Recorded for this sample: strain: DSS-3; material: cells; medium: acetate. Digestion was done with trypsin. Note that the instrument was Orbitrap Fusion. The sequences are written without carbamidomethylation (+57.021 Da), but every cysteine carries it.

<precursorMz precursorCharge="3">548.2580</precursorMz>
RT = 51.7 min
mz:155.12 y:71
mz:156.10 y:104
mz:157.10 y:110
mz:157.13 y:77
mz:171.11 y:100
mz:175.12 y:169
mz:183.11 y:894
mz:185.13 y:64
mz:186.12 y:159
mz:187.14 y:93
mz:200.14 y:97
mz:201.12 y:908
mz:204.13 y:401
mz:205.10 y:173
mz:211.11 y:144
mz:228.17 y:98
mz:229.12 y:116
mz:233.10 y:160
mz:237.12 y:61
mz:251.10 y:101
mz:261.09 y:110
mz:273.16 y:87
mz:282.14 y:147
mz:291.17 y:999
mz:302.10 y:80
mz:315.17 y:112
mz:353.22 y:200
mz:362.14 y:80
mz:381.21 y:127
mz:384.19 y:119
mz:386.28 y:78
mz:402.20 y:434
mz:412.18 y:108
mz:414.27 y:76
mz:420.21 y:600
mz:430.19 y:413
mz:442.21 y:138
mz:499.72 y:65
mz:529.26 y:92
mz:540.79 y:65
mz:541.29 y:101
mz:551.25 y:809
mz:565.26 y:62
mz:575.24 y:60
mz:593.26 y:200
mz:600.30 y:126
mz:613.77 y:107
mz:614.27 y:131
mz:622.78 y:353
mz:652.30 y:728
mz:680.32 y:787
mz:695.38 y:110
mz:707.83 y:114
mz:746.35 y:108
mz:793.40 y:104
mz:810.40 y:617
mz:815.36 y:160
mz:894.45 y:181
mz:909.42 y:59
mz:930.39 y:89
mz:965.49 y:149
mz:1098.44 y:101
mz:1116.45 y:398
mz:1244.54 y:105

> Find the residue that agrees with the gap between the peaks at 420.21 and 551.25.
The gap equals 131.04 and corresponds to methionine (M), which has a residue mass of 131.04.

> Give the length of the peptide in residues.
The peptide is 15 residues long.

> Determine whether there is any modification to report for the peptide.
No, none to report.

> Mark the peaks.
y3 at 291.17 | a2 at 201.12 | y5 at 551.25 | y6 at 652.30 | b8-18 at 810.40 | y4 at 420.21 | y4-18 at 402.20 | int. KGED at 430.19 | y2 at 204.13 | y10 at 1116.45 | y11(2+) at 622.78 | int. TM-28 at 205.10 | y7 at 815.36 | int. TM at 233.10 | y2-18 at 186.12 | b3-18 at 282.14 | b2-18 at 211.11 | y11-17(2+) at 614.27 | b4-18 at 381.21 | b2 at 229.12 | y13(2+) at 707.83 | int. KGE at 315.17 | int. ME at 261.09 | y11-18(2+) at 613.77 | y11 at 1244.54 | y10-18 at 1098.44 | int. VA at 171.11 | int. VK at 228.17 | y8 at 930.39 | y3-18 at 273.16 | int. TME at 362.14 | int. GED at 302.10

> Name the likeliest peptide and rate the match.
EVAVKGEDYTMESGK
Match confidence: high, 99%
Probable second peptide in the scan: KATIPGGMYR [z=2] - y1 at 175.12 | b2 at 200.14 | y6 at 680.32 | y7 at 793.40 | y8 at 894.45 | y9 at 965.49